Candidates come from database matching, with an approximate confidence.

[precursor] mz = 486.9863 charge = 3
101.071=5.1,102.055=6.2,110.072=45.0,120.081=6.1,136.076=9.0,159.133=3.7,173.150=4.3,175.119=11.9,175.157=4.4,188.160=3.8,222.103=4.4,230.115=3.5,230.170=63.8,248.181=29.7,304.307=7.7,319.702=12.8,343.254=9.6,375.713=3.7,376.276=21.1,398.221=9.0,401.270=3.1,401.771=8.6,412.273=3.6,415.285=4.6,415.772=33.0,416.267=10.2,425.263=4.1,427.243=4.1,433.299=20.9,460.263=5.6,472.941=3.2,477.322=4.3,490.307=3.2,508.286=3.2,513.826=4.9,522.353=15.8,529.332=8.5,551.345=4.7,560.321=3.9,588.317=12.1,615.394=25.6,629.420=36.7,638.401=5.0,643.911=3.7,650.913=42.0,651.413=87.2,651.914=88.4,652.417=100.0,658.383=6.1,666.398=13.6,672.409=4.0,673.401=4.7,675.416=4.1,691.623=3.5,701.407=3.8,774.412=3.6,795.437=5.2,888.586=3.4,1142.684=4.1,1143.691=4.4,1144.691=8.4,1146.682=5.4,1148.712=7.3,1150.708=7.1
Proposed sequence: (+229.16)-WGK(+229.16)PVGK(+229.16)
How sure: 90%
PTMs: a TMT 6/10/11-plex tag on the N-terminus, a TMT 6/10/11-plex tag on K3 and a TMT 6/10/11-plex tag on K7 | Elemental formula: C61[13C]12H118N13[15N]3O14 | Calculated monoisotopic mass: 1457.9327 Da | Backbone bonds with an ion: 4 of 6 | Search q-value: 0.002 | From protein: Pro-opiomelanocortin (Pomc, P01194) | Organism: Rattus norvegicus | Observed mass: 1457.937 Da
Annotation: 230.170: tag ion, 376.276: y1, 415.285: y2-H2O, 415.772: b3^2, 416.267: y2-NH3, 433.299: y2, 513.826: b5^2, 522.353: y6^2, 629.420: y4

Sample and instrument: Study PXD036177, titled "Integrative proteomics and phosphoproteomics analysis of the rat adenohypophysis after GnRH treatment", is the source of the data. Taxonomy: Rattus norvegicus. Experimental condition: material: adenohypophysis; multiplexed conditions: negative control and GnRH (gonadorelin) treated. Enzyme: trypsin. Instrument = Q Exactive HF; fragmentation = HCD.